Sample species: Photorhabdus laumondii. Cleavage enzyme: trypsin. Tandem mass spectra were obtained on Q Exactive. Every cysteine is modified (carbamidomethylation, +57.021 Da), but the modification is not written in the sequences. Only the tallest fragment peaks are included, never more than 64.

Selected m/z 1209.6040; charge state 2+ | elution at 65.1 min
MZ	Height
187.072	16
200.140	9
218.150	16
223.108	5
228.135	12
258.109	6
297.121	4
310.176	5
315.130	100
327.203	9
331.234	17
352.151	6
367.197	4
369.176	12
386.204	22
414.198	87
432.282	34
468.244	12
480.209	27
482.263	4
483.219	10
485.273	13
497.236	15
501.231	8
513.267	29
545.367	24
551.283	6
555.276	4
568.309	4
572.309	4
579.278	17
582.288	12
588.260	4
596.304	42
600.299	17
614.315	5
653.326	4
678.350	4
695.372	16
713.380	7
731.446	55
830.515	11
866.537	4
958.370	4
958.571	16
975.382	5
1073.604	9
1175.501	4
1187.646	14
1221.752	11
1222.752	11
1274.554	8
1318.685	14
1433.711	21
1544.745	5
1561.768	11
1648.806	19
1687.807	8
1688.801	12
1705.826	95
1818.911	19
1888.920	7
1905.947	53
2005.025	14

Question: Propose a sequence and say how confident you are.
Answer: GEQVVSIGSQDMNDQVWLTLAK (confidence 99%)

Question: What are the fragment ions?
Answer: y2 at 218.150, y3 at 331.234, y4 at 432.282, y5 at 545.367, y6 at 731.446, y7 at 830.515, y8 at 958.571, y9 at 1073.604, y10 at 1187.646, y11 at 1318.685, y12 at 1433.711, y13 at 1561.768, y14 at 1648.806, y15 at 1705.826, y16 at 1818.911, y17 at 1905.947, y18 at 2005.025, b2 at 187.072, b3 at 315.130, b4 at 414.198, b5 at 513.267, b6 at 600.299, b7 at 713.380, y2-H2O at 200.140, y13-NH3 at 1544.745, y15-NH3 at 1688.801, y17-NH3 at 1888.920, b3-H2O at 297.121, b6-H2O at 582.288, b7-H2O at 695.372, a4 at 386.204, a5 at 485.273, a6 at 572.309, internal QV at 228.135, internal EQ at 258.109, internal QVV at 327.203